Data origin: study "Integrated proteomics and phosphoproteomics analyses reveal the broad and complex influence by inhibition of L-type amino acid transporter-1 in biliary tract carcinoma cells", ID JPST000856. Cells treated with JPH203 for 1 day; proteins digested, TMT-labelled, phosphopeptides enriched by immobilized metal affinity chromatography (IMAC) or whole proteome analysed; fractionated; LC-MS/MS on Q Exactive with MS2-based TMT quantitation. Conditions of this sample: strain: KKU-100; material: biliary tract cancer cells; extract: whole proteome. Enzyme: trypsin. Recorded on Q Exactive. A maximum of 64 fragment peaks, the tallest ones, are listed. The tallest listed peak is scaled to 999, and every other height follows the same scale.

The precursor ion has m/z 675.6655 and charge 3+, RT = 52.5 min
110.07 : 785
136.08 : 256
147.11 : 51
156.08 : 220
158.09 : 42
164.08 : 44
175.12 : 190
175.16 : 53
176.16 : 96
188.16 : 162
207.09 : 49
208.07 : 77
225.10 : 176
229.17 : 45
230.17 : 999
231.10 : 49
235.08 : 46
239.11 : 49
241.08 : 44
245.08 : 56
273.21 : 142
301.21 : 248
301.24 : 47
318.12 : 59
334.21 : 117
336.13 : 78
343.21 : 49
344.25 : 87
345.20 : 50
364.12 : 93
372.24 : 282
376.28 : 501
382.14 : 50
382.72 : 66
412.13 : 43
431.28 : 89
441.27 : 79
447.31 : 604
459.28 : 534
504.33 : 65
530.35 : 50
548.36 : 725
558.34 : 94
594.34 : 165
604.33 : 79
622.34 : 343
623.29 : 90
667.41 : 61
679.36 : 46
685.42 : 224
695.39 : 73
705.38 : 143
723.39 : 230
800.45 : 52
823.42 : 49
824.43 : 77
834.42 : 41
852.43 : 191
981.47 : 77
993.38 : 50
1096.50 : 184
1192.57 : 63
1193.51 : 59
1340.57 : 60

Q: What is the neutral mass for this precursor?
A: First m/z − 1.00728, then × 3: 2023.975 Da.

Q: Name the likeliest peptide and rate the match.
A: [TMT6plex]-AASYTEEDEN[Deamidated]HTAK[TMT6plex]
Confidence in the match: 99%

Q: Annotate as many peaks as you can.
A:
ion	m/z
y1	376.28
y2	447.31
y3	548.36
y4	685.42
y4²⁺	343.21
y5	800.45
b1	301.21
b2	372.24
b3	459.28
b4	622.34
b5	723.39
b6	852.43
b7	981.47
b8	1096.50
b10	1340.57
y3-H2O	530.35
y4-H2O	667.41
y4-H2O²⁺	334.21
b3-H2O	441.27
b4-H2O	604.33
b5-H2O	705.38
b6-H2O	834.42
a1	273.21
a2	344.25
a3	431.28
a4	594.34
a5	695.39
a6	824.43
int(TE)	231.10
int(HT)	239.11
int(ED)	245.08
int(EN[Deamidated]H-H2O)	364.12
int(EN[Deamidated]H)	382.14
imm. H	110.07
imm. Y	136.08
tag ion	230.17

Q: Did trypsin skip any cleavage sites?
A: Zero missed sites.

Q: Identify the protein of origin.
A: Desmoglein-2 (DSG2, Q14126), residues 780 to 793.

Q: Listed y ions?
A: y1, y2, y3, y4 and y5.

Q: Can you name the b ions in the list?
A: b1, b2, b3, b4, b5, b6, b7, b8 and b10.